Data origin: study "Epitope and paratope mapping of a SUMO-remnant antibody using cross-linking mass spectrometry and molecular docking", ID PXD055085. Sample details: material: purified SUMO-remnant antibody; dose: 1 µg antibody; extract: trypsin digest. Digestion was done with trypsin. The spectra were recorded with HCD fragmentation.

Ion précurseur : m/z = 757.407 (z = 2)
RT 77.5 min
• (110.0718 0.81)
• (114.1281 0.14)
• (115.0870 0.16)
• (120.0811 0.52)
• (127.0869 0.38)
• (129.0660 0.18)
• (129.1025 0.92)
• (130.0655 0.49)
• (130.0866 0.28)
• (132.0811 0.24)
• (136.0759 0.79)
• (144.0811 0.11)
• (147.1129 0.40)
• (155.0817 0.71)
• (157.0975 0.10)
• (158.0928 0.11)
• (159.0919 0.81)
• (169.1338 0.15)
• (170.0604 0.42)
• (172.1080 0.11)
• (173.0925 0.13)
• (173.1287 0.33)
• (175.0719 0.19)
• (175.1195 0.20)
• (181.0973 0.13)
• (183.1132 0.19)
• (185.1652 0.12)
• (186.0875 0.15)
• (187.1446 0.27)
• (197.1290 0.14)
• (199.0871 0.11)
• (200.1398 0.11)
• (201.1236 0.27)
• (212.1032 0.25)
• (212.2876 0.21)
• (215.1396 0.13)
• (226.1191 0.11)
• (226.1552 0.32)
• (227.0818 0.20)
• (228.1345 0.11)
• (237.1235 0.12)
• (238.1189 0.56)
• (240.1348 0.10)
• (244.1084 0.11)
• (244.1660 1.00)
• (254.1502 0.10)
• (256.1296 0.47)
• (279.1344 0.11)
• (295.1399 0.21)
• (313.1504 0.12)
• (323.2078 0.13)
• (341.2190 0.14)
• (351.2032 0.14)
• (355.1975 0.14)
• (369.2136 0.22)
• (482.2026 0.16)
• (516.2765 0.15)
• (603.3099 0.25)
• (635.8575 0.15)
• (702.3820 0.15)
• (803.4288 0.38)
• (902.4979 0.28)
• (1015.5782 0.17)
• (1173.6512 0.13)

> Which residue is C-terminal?
Lysine, i.e. K.

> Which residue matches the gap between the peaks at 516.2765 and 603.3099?
The observed gap, 87.0334, agrees with the residue mass of serine (S), 87.0320.

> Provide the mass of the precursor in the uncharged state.
1512.799 Da, where the mass equals 2 times (m/z − 1.00728).

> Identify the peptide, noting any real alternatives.
- WGPGTLVTVSSGQPK (0.99)

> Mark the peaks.
129.10: y1-H2O
130.09: y1-NH3
147.11: y1
159.09: imm W
212.10: int(GPG)
226.16: y2-H2O
238.12: int(PGT-H2O)
244.11: b2
244.17: y2
256.13: int(PGT)
313.15: int(GPGT)
355.20: y3-NH3
369.21: int(PGTL)
516.28: y5
603.31: y6
635.86: y13²⁺
702.38: y7
803.43: y8
902.50: y9
1015.58: y10
1173.65: y12